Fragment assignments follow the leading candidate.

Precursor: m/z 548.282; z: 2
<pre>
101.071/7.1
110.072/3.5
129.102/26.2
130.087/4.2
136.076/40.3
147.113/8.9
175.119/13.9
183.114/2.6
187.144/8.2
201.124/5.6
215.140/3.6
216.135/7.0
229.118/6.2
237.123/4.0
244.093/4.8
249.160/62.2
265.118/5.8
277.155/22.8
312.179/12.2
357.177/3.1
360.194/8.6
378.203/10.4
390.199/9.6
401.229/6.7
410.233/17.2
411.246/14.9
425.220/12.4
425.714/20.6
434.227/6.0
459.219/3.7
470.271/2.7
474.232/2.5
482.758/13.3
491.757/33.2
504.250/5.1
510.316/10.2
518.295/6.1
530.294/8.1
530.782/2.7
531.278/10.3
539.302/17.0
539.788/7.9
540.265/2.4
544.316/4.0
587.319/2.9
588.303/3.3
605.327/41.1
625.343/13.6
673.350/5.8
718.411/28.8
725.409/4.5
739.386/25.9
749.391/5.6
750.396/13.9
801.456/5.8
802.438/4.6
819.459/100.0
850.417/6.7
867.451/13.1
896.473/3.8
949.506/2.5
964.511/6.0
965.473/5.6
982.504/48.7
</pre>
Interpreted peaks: y1 +R (175.119), y2 +H (312.179), y3 +V (411.246), y4 +V (510.316), y5 +D (625.343), y6 +N (739.386), y7 +Q (867.451), y7^2 (434.227), b2 +ID (229.118), b3 +Q (357.177), y7-NH3 (850.417), y7-H2O^2 (425.220), y7-NH3^2 (425.714), a2 (201.124), imm. Q (101.071), imm. H (110.072)
Best match: IDQNDVVHR, probability 99%
PTMs: none
Formula: C45H74N16O16
Intensity explained: 21%
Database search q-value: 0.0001
Protein match: Conserved hypothetical archaeal protein (MMP1243, Q6LXV3)
Location: 64-72
Protein's organism: Methanococcus maripaludis
Precursor neutral mass: 1094.549 Da
Further peaks fit a co-eluting peptide: IYTISKNEK [z=2] - y1 (147.113), b2 (277.155), b3 (378.203), y3 (390.199), y4 (518.295), y5 (605.327), y6 (718.411), y7 (819.459), b8 (949.506)

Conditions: The study's record names Nitratidesulfovibrio vulgaris str. Hildenborough and Methanococcus maripaludis S2. Sample details: treatment: monoculture; material: whole cells; medium: CCMA medium, anaerobic, 37 °C; time: stationary phase. Protease for the digest: trypsin. Acquired on Orbitrap Exploris 480 with HCD.